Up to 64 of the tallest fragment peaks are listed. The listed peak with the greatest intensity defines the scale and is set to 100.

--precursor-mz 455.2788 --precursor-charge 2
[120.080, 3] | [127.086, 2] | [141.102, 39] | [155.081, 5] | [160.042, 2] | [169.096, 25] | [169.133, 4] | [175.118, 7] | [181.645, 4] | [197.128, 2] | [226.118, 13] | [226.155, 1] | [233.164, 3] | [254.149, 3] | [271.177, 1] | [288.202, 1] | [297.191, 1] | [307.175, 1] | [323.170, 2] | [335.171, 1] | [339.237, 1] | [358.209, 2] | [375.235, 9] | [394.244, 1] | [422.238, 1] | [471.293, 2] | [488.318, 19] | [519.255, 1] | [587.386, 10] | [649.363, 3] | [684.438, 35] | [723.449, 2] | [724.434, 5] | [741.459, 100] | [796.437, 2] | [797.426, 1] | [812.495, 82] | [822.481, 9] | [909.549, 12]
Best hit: APGPSLLVR
Confidence: 85%
Other possibilities: PAGPSLLVR, probability 5%
The peaks leave doubt about the order of one residue pair.
Chemical formula: C41H72N12O11; Backbone bonds with an ion: 4 of 8; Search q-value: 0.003; From protein: Nucleoside diphosphate kinase, mitochondrial (NME4, O00746); Residues: 19-27; Organism: Homo sapiens
Fragment annotation, assuming the first:
internal-PG-28 127.086
a2 141.102
internal-PG 155.081
b2 169.096
y1 175.118
b3 226.118
b4 323.170
y5 587.386
y6 684.438
y7-18 723.449
y7-17 724.434
y7 741.459
p 909.549

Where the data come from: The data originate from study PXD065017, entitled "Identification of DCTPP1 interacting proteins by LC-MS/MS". Source species: Homo sapiens. Conditions of this sample: strain: HTR-8/SVneo; material: cell lysate; treatment: anti-HA immunoprecipitation; extract: anti-HA immunoprecipitate, in-gel tryptic digest. Digest: trypsin. MS instrument: Orbitrap Eclipse. Charge deconvolution was applied to those fragments whose charge was readable.